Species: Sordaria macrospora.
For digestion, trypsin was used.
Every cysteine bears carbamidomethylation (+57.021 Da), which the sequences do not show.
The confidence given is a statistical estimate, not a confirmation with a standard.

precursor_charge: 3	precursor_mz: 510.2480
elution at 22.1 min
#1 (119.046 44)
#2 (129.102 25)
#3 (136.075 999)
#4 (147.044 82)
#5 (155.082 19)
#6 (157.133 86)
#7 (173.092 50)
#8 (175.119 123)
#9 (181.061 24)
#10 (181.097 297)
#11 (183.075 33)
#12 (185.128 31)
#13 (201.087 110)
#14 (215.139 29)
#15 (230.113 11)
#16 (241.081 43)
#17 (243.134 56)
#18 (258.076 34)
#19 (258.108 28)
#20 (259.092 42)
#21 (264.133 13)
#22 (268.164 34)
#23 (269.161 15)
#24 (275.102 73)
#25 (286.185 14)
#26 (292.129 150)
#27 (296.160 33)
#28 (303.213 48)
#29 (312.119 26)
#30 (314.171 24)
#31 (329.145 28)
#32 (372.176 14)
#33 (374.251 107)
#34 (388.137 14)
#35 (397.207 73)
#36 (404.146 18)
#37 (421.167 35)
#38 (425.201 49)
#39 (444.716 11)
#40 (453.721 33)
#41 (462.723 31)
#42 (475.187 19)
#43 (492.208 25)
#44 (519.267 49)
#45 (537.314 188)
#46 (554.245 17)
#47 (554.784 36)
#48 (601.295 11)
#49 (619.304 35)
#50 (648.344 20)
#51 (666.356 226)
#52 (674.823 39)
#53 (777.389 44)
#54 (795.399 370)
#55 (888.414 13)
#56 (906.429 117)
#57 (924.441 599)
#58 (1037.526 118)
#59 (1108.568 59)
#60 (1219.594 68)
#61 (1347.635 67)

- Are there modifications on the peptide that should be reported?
  Nope.

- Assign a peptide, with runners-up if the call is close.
  YQEAIEEEYAKR (99%)

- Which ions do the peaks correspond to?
  immonium Y 136.075, y7 924.441, y6 795.399, y5 666.356, y4 537.314, b2 292.129, y1 175.119, y8 1037.526, y7-H2O 906.429, internal EA 201.087, y3 374.251, internal AI-CO 157.133, b2-NH3 275.102, y10-H2O 1219.594, y9 1108.568, internal IE 243.134, internal EA-CO 173.092, y8 2+ 519.267, y2 303.213, y6-H2O 777.389, internal EE-H2O 241.081, internal EE 259.092, y11-NH3 2+ 674.823, y9 2+ 554.784, y10 2+ 619.304, b3 421.167, internal EA-H2O 183.075, y7-H2O 2+ 453.721, internal EAI-H2O 296.160, y7 2+ 462.723, internal AI 185.128, internal IE-CO 215.139, internal QE 258.108, internal QEA 329.145, b4 492.208, internal EAI 314.171, y5-H2O 648.344, b4-NH3 475.187, b3-NH3 404.146, y4 2+ 269.161, internal EEE 388.137, y2-NH3 286.185, internal IEE 372.176, a2 264.133, internal QE-CO 230.113

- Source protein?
  RPEL repeat protein (SMACR_07386, A0A8S8ZGV9), residues 106 to 117.